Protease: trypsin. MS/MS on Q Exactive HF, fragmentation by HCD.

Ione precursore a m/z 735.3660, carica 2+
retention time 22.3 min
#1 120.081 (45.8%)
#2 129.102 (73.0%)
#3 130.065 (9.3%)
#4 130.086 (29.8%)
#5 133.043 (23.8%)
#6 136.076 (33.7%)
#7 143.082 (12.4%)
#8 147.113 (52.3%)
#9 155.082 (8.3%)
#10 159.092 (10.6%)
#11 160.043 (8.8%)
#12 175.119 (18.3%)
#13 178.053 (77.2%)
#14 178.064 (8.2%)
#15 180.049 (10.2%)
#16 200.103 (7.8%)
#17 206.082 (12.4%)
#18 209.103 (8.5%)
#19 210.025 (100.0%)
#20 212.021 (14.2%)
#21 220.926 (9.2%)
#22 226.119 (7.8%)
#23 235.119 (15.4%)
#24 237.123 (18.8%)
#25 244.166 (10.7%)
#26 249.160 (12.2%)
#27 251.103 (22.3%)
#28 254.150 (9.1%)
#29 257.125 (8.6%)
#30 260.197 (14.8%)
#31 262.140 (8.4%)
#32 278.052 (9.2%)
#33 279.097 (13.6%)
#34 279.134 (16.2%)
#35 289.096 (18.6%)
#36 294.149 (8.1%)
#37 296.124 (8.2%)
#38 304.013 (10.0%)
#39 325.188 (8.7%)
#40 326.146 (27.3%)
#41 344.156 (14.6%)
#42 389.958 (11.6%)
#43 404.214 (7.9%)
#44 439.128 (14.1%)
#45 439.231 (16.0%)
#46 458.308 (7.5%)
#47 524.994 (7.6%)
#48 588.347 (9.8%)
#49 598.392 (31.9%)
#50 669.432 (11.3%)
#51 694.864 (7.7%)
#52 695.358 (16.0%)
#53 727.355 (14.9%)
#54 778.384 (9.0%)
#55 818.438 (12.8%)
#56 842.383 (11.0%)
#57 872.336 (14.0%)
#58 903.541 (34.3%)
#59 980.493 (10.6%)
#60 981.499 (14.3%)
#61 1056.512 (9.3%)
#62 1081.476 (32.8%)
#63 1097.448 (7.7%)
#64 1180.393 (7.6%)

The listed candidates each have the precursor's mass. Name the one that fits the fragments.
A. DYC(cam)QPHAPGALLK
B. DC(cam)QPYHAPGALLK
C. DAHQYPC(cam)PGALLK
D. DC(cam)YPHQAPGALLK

Choice A (DYC(cam)QPHAPGALLK).

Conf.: confident, 99%
Annotation:
* 147.113 = y1
* 260.197 = y2
* 598.392 = y6
* 669.432 = y7
* 903.541 = y9
* 279.097 = b2
* 439.128 = b3
* 872.336 = b7
* 1097.448 = b10
* 129.102 = y1-H2O
* 130.086 = y1-NH3
* 251.103 = a2
* 226.119 = int. APG
* 133.043 = imm. C(cam)
* 136.076 = imm. Y